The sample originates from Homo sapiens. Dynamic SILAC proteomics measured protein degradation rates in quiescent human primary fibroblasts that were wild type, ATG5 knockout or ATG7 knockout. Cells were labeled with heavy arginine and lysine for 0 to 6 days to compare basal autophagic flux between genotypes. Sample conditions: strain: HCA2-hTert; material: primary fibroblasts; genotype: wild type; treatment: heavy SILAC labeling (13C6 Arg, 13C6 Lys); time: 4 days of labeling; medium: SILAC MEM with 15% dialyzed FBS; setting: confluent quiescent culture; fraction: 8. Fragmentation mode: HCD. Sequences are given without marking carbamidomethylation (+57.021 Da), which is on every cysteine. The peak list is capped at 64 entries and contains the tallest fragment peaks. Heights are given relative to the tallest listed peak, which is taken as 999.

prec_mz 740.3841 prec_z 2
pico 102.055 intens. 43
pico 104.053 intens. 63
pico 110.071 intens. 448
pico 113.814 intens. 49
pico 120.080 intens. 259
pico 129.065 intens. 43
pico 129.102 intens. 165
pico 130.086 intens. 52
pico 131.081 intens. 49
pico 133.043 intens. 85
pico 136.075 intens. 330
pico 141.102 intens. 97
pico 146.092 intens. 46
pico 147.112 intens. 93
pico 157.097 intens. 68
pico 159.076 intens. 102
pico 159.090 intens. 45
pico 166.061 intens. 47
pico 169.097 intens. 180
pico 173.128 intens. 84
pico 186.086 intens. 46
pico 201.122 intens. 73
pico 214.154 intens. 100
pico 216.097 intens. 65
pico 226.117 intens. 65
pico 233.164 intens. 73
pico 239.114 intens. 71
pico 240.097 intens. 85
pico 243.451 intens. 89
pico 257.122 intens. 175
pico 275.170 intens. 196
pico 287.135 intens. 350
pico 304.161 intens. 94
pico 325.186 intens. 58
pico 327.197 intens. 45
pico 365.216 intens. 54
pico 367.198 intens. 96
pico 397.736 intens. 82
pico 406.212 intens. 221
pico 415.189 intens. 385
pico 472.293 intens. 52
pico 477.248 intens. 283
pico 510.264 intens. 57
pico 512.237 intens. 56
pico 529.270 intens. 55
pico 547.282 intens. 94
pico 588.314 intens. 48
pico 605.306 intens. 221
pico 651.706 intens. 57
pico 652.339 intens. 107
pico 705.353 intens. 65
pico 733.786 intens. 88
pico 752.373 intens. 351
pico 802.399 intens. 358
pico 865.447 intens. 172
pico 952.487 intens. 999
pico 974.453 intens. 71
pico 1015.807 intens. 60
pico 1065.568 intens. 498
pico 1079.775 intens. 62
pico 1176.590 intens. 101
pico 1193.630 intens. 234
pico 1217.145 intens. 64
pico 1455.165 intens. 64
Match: TGQQISLFQAMQK - near certain
Mods: none
Elemental formula: C64H106N18O20S
Monoisotopic mass: 1478.7551 Da
Mass error: -1.0 ppm
Observed mass: 1478.754 Da
Assigned peaks:
imm M 104.053
imm F 120.080
y1-H2O 129.102
y1-NH3 130.086
a2 131.081
y1 147.112
b2 159.076
IS-CO internal 173.128
GQ internal 186.086
IS internal 201.122
QQ internal 257.122
y2 275.170
b3 287.135
y3 406.212
b4 415.189
y4 477.248
b5-H2O 510.264
y10-H2O++ 588.314
y5 605.306
y11-H2O++ 652.339
y6 752.373
y8 952.487
y9 1065.568
y10 1193.630